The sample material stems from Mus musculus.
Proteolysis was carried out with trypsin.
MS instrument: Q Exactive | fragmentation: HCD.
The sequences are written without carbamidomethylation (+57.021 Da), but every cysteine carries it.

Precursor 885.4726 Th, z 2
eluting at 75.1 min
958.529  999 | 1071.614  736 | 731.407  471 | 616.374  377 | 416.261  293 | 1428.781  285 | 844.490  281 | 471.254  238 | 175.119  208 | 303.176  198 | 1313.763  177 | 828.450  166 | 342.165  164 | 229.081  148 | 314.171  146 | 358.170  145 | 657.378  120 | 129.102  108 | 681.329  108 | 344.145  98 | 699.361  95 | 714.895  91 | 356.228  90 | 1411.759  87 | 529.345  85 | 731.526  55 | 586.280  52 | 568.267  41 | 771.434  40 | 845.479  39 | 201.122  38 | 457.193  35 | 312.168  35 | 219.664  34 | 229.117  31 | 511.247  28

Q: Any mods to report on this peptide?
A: Reportable modification: yes; acetylation on the N-terminus and a diglycine remnant of ubiquitin on K5.

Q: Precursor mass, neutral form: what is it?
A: 1768.931 Da. Working: subtract the proton mass 1.00728 from the m/z, then multiply by 2.

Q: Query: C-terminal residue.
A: Arginine (R).

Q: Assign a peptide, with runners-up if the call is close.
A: [Acetyl]-ADIDK[GG]LNIDSIIQR (confidence 99%)

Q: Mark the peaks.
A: 175.119 = y1, 303.176 = y2, 416.261 = y3, 529.345 = y4, 616.374 = y5, 731.407 = y6, 844.490 = y7, 958.529 = y8, 1071.614 = y9, 1313.763 = y10, 657.378 = y10++, 1428.781 = y11, 714.895 = y11++, 771.434 = y12++, 229.081 = b2, 342.165 = b3, 457.193 = b4, 471.254 = y8-NH3++, 1411.759 = y11-NH3, 681.329 = b5-H2O, 314.171 = a3, 201.122 = int(SI), 229.117 = int(DI), 344.145 = int(DID), 356.228 = int(K[GG]L), 358.170 = int(DK[GG]), 586.280 = int(DIDK[GG])

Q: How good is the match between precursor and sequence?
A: Theory gives m/z 885.4732; the error is then -0.7 ppm.

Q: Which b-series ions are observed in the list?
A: b2, b3 and b4.

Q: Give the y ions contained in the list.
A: y1, y2, y3, y4, y5, y6, y7, y8, y9, y10, y11 and y12.

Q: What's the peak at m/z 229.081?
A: The ion b2 accounts for m/z 229.081: the first 2 residues (AD), charge 1+.